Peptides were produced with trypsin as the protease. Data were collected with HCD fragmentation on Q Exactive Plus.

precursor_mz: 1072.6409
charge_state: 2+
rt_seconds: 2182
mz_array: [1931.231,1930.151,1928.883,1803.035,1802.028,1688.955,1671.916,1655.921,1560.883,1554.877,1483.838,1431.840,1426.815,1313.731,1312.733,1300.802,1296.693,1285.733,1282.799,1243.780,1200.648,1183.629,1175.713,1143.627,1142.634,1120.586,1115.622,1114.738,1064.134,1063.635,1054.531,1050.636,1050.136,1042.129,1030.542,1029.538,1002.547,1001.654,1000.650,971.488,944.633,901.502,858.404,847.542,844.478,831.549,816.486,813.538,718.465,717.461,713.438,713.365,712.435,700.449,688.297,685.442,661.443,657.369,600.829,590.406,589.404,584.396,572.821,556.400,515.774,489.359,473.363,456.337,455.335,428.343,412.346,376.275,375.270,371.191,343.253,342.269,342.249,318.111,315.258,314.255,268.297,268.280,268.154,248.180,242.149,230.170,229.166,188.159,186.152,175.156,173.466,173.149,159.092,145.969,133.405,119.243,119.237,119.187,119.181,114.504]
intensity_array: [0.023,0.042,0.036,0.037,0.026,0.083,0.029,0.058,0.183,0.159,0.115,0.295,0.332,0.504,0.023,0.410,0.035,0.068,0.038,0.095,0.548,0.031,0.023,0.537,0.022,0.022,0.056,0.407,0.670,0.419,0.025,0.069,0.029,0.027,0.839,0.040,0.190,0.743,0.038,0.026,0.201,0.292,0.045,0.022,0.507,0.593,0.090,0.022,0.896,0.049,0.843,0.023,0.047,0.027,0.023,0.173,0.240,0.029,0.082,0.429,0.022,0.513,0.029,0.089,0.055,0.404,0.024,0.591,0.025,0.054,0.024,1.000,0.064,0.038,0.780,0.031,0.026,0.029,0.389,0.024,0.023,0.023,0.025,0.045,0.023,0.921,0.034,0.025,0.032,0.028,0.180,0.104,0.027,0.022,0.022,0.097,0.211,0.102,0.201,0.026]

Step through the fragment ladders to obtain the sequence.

The 2+ precursor ion, m/z 1072.6409, has neutral mass 2143.267 Da.

y ladder as read from the C-terminus, with water plus a proton (19.018) as the base:
y1 376.275: +357.257 = K(+229.16)
y2 489.359: +113.084 = L/I
y3 590.406: +101.047 = T
y4 661.443: +71.037 = A
y5 718.465: +57.022 = G
y6 831.549: +113.084 = L/I
y7 944.633: +113.084 = L/I
y8 1001.654: +57.021 = G
y9 1114.738: +113.084 = L/I
y10 1243.780: +129.042 = E
y11 1300.802: +57.022 = G
y12 1431.840: +131.038 = M
y13 1560.883: +129.043 = E
y14 1688.955: +128.072 = Q
y15 1802.028: +113.073 = L/I
Whole peptide (MH+) minus the last y ion: 342.25 = L/I with the terminal +229.16

Series: b; read from: N-terminus; start: a proton (1.007):
b1 343.253: +342.246 = L/I with the terminal +229.16
b2 456.337: +113.084 = L/I
b3 584.396: +128.059 = Q
b4 713.438: +129.042 = E
b5 844.478: +131.040 = M
b6 901.502: +57.024 = G
b7 1030.542: +129.040 = E
b8 1143.627: +113.085 = L/I
b9 1200.648: +57.021 = G
b10 1313.731: +113.083 = L/I
b11 1426.815: +113.084 = L/I
b12 1483.838: +57.023 = G
b13 1554.877: +71.039 = A
b14 1655.921: +101.044 = T
The last b ion falls 470.34 short of MH+ minus water, which corresponds to a gap consistent with K(+229.16) + L/I

Matched to (tmt)-ILQEMGELGLLGATIK(tmt), 2143.269 Da calc. These steps cannot tell L from I.

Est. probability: 99%
Peak annotations: 230.170 [intact tag], 242.149 [LQ internal], 315.258 [a(1)], 318.111 [EMG internal], 343.253 [b(1)], 371.191 [LQE internal], 376.275 [y(1)], 428.343 [a(2)], 456.337 [b(2)], 489.359 [y(2)], 556.400 [a(3)], 584.396 [b(3)], 590.406 [y(3)], 661.443 [y(4)], 685.442 [a(4)], 700.449 [y(5)-H2O], 713.438 [b(4)], 718.465 [y(5)], 813.538 [y(6)-H2O], 816.486 [a(5)], 831.549 [y(6)], 844.478 [b(5)], 901.502 [b(6)], 944.633 [y(7)], 1001.654 [y(8)], 1002.547 [a(7)], 1030.542 [b(7)], 1063.635 [prec-H2O(2+)], 1064.134 [prec-NH3(2+)], 1114.738 [y(9)], 1143.627 [b(8)], 1183.629 [b(9)-NH3], 1200.648 [b(9)], 1243.780 [y(10)], 1282.799 [y(11)-H2O], 1285.733 [a(10)], 1300.802 [y(11)], 1313.731 [b(10)], 1426.815 [b(11)], 1431.840 [y(12)], 1483.838 [b(12)], 1554.877 [b(13)], 1560.883 [y(13)], 1655.921 [b(14)], 1671.916 [y(14)-NH3], 1688.955 [y(14)], 1802.028 [y(15)], 1803.035 [y(15) M+1]